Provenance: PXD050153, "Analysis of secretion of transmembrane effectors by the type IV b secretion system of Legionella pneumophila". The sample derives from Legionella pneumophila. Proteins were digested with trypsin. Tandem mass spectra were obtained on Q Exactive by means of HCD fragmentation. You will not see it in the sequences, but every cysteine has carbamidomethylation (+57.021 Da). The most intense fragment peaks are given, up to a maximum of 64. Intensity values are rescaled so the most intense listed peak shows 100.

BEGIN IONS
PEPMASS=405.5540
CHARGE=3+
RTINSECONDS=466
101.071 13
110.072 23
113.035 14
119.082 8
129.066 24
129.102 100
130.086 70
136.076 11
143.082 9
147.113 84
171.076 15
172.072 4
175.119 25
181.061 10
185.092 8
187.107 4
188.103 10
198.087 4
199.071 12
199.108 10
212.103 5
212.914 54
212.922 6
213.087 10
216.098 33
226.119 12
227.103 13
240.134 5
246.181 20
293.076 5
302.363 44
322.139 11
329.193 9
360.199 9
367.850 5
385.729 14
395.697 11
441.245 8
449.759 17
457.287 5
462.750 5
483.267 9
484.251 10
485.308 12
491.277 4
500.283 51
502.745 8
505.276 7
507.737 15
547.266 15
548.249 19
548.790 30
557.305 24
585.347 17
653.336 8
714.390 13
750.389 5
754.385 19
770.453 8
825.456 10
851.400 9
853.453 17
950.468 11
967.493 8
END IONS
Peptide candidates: {"TNTQERPAAVK": "99%"}
PTMs: none | Precursor error: -1.1 ppm | Explained intensity: 48% | Bond coverage: 7 of 10 | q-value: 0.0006 | Precursor neutral mass: 1213.640 Da
Labelled peaks: 147.113 is y_1+, 246.181 is y_2+, 485.308 is y_5+, 770.453 is y_7+, 385.729 is y_7++, 449.759 is y_8++, 500.283 is y_9++, 557.305 is y_10++, 216.098 is b_2+, 129.102 is y_1-H2O+, 130.086 is y_1-NH3+, 441.245 is y_8-NH3++, 491.277 is y_9-H2O++, 548.790 is y_10-NH3++, 198.087 is b_2-H2O+, 199.071 is b_2-NH3+, 188.103 is a_2+, 240.134 is int PAA, 101.071 is immonium Q